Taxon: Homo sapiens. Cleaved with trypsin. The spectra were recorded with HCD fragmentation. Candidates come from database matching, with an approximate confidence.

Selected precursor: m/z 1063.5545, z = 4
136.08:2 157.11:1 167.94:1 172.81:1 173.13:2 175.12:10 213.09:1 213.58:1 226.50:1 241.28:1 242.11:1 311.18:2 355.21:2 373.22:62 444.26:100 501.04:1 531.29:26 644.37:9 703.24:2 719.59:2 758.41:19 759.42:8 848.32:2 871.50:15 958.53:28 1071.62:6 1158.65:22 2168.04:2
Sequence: LPDFVNPVHYDLHVKPLLEEDTYTGTVSISINLSAPTR
Confidence in the match: 90%
Runners-up: n/a
Calculated monoisotopic mass: 4250.1899 Da | Error: -0.2 ppm | Bonds covered: 10 of 37 | Source protein: Glutamyl aminopeptidase (ENPEP, Q07075) | Species: Homo sapiens | Order not shown by the fragments: L1-V27, P36-T37
Ions assigned: {"y1": 175.12, "y3": 373.22, "y4": 444.26, "y5": 531.29, "y6": 644.37, "y7": 758.41, "y8": 871.50, "y9": 958.53, "y10": 1071.62, "y11": 1158.65, "y1-H2O": 157.11, "y3-H2O": 355.21, "PD internal": 213.09, "imm Y": 136.08}